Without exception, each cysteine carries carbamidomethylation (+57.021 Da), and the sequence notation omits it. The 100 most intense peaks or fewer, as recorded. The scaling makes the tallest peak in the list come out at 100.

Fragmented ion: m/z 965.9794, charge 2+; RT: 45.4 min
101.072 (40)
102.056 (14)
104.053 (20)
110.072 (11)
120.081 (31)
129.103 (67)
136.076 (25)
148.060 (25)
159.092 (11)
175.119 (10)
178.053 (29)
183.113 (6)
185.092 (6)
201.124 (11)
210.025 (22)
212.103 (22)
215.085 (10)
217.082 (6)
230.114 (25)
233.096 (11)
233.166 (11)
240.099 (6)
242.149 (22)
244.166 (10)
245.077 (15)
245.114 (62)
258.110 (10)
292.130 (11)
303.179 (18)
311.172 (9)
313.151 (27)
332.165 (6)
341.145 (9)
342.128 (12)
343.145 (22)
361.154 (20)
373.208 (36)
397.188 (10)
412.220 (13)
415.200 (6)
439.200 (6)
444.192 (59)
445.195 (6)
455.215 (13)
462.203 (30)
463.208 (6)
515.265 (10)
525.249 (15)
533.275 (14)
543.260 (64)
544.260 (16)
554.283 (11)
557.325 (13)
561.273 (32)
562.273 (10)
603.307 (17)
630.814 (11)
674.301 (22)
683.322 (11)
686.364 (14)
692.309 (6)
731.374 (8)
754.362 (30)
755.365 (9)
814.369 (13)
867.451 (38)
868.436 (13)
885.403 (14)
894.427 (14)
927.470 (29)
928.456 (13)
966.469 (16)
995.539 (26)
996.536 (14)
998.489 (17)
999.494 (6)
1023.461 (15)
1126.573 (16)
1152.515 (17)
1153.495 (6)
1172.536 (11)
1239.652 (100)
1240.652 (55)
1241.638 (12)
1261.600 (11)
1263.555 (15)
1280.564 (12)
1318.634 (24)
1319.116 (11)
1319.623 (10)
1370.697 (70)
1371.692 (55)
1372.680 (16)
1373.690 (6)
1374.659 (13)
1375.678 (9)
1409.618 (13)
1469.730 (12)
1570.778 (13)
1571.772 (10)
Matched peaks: 148.060: y1 | 245.114: y2 | 373.208: y3 | 557.325: y5 | 686.364: y6 | 1239.652: y11 | 1370.697: y12 | 1469.730: y13 | 1570.778: y14 | 233.096: b2 | 361.154: b3 | 462.203: b4 | 561.273: b5 | 692.309: b6 | 995.539: y9-H2O | 215.085: b2-H2O | 343.145: b3-H2O | 444.192: b4-H2O | 543.260: b5-H2O | 674.301: b6-H2O | 533.275: a5 | 332.165: int. TVM | 342.128: int. PED | 455.215: int. PEDL | 554.283: int. PEDLV | 683.322: int. PEDLVE | 101.072: Q immonium | 102.056: E immonium | 104.053: M immonium | 445.195: b4-H2O iso1 | 463.208: b4 iso1 | 544.260: b5-H2O iso1 | 562.273: b5 iso1 | 996.536: y9-H2O iso1 | 1240.652: y11 iso1 | 1371.692: y12 iso1 | 1571.772: y14 iso1
Likeliest peptide: MTQTVMPEDLVEALKPE (0.99)
Elemental formula: C83H139N19O29S2; Theoretical neutral mass: 1929.9428 Da; Intensity explained: 50%; Cleavages seen: 10 of 16; Protein match: Peroxisomal multifunctional enzyme type 2 (HSD17B4, P51659); Residues: 200-216; Neutral mass: 1929.944 Da; Order not shown by the fragments: M1-T2, P7-V11, A13-L14

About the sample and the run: The sample derives from Homo sapiens. Sample conditions: strain: HUVEC; material: endothelial cell lysate immunoprecipitate; treatment: untreated; time: 0 min; method: nanoLC-MS/MS Q Exactive, label-free DDA. Fragmentation used: HCD.